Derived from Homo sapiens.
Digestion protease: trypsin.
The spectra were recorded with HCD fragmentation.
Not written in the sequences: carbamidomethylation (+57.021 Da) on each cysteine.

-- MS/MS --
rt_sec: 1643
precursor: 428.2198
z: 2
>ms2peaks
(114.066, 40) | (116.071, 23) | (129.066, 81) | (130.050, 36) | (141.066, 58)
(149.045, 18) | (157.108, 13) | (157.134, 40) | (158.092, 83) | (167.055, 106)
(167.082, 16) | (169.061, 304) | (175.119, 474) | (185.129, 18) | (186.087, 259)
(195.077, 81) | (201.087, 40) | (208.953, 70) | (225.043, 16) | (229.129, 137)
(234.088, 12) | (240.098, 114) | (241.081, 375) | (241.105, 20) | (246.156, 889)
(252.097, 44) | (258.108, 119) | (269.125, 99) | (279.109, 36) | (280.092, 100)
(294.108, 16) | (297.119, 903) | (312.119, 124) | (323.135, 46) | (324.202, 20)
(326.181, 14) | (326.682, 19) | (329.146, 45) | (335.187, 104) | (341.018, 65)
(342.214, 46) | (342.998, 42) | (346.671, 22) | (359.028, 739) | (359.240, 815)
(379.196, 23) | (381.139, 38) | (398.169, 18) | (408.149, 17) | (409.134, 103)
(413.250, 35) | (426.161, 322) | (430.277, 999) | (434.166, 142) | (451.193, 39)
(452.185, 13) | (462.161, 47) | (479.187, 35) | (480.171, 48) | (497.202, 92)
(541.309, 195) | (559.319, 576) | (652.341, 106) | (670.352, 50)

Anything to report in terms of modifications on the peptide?
Yes, it carries cyclisation to pyroglutamate on the N-terminus.

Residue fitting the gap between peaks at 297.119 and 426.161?
Gap: 129.042 | Match: glutamate (E) | Residue mass: 129.043

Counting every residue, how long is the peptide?
It has 8 residues.

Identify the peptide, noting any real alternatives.
[Gln->pyro-Glu]-QGQEALAR
Posterior probability: 99%

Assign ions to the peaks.
175.119 is y1 +R | 246.156 is y2 +A | 359.240 is y3 +L | 430.277 is y4 +A | 559.319 is y5 +E | 169.061 is b2 +[Gln->pyro-Glu]-QG | 297.119 is b3 +Q | 426.161 is b4 +E | 497.202 is b5 +A | 157.108 is y1-H2O | 158.092 is y1-NH3 | 229.129 is y2-NH3 | 342.214 is y3-NH3 | 413.250 is y4-NH3 | 541.309 is y5-H2O | 670.352 is y6-NH3 | 335.187 is y6-H2O++ | 279.109 is b3-H2O | 280.092 is b3-NH3 | 408.149 is b4-H2O | 409.134 is b4-NH3 | 479.187 is b5-H2O | 480.171 is b5-NH3 | 141.066 is a2 | 269.125 is a3 | 398.169 is a4 | 157.134 is internal AL-CO | 185.129 is internal AL | 186.087 is internal GQ | 201.087 is internal EA | 240.098 is internal QE-H2O | 258.108 is internal QE | 329.146 is internal QEA